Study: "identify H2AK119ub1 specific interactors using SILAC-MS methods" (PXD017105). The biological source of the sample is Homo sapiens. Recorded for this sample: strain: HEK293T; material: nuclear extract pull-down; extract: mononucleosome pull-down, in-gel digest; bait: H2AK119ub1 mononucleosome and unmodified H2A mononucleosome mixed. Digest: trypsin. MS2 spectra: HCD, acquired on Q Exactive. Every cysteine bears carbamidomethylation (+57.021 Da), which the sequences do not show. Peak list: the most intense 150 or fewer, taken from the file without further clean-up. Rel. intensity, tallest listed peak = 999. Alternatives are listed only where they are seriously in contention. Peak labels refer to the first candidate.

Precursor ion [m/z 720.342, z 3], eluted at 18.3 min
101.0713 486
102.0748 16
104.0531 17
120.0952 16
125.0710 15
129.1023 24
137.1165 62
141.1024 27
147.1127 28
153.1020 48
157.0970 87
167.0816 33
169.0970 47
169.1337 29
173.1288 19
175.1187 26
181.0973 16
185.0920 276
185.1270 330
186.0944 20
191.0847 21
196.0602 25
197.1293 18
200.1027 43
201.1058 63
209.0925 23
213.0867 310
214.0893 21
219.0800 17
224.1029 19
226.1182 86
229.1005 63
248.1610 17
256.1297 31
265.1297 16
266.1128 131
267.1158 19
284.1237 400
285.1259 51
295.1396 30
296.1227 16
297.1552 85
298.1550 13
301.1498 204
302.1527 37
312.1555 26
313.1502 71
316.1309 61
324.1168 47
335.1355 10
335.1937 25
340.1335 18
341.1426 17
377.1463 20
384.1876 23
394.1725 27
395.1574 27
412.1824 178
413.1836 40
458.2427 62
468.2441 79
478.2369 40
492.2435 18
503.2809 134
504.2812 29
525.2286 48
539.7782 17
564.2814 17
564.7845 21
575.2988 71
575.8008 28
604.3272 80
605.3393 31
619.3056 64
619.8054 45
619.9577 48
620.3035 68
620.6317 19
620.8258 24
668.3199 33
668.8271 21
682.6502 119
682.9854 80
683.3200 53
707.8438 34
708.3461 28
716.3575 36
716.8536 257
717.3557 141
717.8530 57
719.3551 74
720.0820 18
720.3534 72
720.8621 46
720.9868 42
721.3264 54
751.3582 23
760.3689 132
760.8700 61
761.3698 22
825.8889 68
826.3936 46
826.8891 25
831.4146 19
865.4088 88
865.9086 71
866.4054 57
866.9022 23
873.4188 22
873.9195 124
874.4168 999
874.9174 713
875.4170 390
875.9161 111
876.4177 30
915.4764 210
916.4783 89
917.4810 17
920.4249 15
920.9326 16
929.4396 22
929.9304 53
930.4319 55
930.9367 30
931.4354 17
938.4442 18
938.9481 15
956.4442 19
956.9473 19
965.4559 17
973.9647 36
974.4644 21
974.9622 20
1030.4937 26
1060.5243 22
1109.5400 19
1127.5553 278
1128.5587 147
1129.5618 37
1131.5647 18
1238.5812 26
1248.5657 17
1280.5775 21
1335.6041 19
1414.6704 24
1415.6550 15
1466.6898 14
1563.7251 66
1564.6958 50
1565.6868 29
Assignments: 185.13 y1, 468.24 y4, 539.78 y10++, 575.30 y11++, 716.85 y14++, 760.37 y15++, 825.89 y16++, 874.42 y17++, 938.44 y18++, 973.96 y19++, 213.09 b2, 284.12 b3, 412.18 b4, 1131.56 y11-H2O, 707.84 y14-H2O++, 751.36 y15-H2O++, 865.41 y17-H2O++, 929.44 y18-H2O++, 929.93 y18-NH3++, 965.46 y19-NH3++, 266.11 b3-H2O, 394.17 b4-H2O, 395.16 b4-NH3, 185.09 a2, 256.13 a3, 384.19 a4, 141.10 int(PA-CO), 169.10 int(PA), 191.08 int(MS-CO), 200.10 int(AQ), 201.11 int(PM-CO), 219.08 int(MS), 226.12 int(QP), 229.10 int(PM), 297.16 int(PAQ), 301.15 int(ATQ), 316.13 int(PMS), 413.18 int(PMSP), 101.07 imm Q, 104.05 imm M, 102.07 imm Q iso1, 186.09 a2 iso1, 214.09 b2 iso1, 267.12 b3-H2O iso1, 285.13 b3 iso1, 302.15 int(ATQ) iso1, 575.80 y11++ iso1, 708.35 y14-H2O++ iso1, 717.36 y14++ iso1, 717.85 y14++ iso2, 760.87 y15++ iso1, 761.37 y15++ iso2, 826.39 y16++ iso1, 826.89 y16++ iso2, 865.91 y17-H2O++ iso1, 866.41 y17-H2O++ iso2, 866.90 y17-H2O++ iso3, 874.92 y17++ iso1, 875.42 y17++ iso2, 875.92 y17++ iso3, 930.43 y18-NH3++ iso1, 930.94 y18-NH3++ iso2, 931.44 y18-NH3++ iso3, 938.95 y18++ iso1, 974.46 y19++ iso1, 974.96 y19++ iso2
Candidates:
  DPAQPMSPGEATQSGAR[+10.0083]PADR[+10.0083] (prob. 99%)
PTMs: a heavy SILAC label on R17 and a heavy SILAC label on R21 | Chemical formula: C74[13C]12H139N21[15N]8O33S | Matched intensity: 66% | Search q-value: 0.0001 | Source protein: Myb-binding protein 1A (MYBBP1A, Q9BQG0) | Residues: 5-25 | Species: Homo sapiens | Residues the ladder does not order: D1-P2, P8-E10, T12-R17, P18-D20